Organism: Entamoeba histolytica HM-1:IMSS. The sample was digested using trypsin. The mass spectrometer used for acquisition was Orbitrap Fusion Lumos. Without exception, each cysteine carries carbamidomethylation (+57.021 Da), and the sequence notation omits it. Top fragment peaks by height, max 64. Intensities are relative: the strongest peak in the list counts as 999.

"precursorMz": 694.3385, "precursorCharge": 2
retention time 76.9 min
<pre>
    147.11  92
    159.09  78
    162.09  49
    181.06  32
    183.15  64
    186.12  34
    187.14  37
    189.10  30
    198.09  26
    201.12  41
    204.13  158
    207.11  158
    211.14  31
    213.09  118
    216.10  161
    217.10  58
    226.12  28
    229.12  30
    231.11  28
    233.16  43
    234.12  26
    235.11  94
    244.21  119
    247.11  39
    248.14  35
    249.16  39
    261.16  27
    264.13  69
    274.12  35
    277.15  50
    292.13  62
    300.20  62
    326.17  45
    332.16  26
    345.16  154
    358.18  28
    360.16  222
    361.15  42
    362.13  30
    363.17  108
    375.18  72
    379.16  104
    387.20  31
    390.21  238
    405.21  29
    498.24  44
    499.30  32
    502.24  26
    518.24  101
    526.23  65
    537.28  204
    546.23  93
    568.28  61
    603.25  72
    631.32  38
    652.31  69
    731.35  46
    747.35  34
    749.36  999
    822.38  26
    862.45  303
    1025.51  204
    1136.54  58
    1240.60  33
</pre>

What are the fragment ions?
147.11: y1
204.13: y2
390.21: y3
537.28: y4
652.31: y5
749.36: y6
375.18: y6^2
862.45: y7
1025.51: y8
1240.60: y10
235.11: b2
363.17: b3
526.23: b4
186.12: y2-18
731.35: y6-18
1136.54: y9-17
568.28: y9-18^2
217.10: b2-18
345.16: b3-18
207.11: a2
498.24: a4
183.15: int(LP-28)
198.09: int(SQ-18)
211.14: int(LP)
213.09: int(PD)
216.10: int(SQ)
249.16: int(YL-28)
264.13: int(QY-28)
277.15: int(YL)
292.13: int(QY)
326.17: int(LPD)
360.16: int(PDF)
379.16: int(SQY)
405.21: int(QYL)
546.23: int(PDFW)
603.25: int(PDFWG)
159.09: immonium W

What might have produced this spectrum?
FSQYLPDFWGK [0.99]

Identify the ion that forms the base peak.
That peak, m/z 749.36, is y6: the last 6 residues (PDFWGK), charge 1+.

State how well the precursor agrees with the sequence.
The calculated m/z comes out at 694.3377, for an error of +1.2 ppm.

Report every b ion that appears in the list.
b2, b3 and b4.

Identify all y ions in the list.
y1, y2, y3, y4, y5, y6, y7, y8 and y10.